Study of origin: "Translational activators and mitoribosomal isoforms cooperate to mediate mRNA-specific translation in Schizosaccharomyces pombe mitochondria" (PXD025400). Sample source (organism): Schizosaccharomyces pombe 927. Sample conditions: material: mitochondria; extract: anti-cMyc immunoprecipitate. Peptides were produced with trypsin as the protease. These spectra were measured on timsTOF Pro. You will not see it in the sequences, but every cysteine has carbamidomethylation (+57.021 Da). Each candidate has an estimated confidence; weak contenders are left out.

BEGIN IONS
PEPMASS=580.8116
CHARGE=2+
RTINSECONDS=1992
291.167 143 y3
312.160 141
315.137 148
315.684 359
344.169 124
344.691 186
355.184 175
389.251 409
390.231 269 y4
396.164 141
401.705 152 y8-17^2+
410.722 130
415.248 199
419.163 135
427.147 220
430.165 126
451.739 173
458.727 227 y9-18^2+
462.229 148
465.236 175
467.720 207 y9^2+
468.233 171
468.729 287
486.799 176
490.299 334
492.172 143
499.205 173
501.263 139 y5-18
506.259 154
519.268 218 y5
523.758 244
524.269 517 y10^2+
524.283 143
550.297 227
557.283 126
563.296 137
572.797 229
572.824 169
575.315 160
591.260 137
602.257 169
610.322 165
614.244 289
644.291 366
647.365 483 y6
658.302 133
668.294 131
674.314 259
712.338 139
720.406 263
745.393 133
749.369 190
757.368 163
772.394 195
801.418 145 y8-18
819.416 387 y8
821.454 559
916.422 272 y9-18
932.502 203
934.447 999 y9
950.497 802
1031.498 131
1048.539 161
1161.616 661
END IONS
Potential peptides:
1. LLDGDKEVGSK: 0.99
Mods: none
Chemical formula: C49H85N13O19
Precursor error: +0.2 ppm
Explained intensity: 27%
Bond coverage: 7 of 10
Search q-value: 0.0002
Measured neutral mass: 1159.609 Da
Stretches of unproven order: G4-D5, G9-K11